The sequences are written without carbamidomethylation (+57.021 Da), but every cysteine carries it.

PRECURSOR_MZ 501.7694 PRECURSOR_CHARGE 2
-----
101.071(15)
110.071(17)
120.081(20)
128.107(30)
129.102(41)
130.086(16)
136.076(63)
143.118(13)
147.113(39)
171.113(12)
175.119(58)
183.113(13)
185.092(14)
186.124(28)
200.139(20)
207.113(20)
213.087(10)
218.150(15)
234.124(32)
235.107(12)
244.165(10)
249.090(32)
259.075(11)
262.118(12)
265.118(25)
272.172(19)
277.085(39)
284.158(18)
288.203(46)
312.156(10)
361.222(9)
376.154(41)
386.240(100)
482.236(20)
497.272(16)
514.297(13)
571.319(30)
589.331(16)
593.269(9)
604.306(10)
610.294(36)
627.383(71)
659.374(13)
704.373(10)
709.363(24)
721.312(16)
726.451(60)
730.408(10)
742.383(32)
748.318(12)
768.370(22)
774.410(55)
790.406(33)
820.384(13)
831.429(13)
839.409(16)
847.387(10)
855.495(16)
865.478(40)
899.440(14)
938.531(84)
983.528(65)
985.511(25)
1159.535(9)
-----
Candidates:
#1 M(ox)EVLQPAAK: firm, 99%
Modified residues: oxidation on M1
Error: +2.7 ppm
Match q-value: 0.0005
Fragment assignments: imm(Q) = 101.071, y1-H2O = 129.102, y1-NH3 = 130.086, y1 = 147.113, y2-H2O = 200.139, b2-CH4SO = 213.087, y2 = 218.150, a2 = 249.090, b2-H2O = 259.075, b2 = 277.085, b3-CH4SO = 312.156, b3 = 376.154, y4 = 386.240, y5-NH3 = 497.272, y5 = 514.297, y6 = 627.383, y7 = 726.451, y8 = 855.495

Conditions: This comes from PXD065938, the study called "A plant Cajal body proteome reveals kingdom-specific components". The sample material stems from Nicotiana benthamiana. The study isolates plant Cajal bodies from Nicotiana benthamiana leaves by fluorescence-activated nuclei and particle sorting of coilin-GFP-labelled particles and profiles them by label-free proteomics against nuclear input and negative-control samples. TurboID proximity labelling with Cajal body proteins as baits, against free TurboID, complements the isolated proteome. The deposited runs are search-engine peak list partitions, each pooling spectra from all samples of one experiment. Digest: trypsin. The peak lists were processed by MaxQuant, which moves fragments of known charge to their 1+ m/z.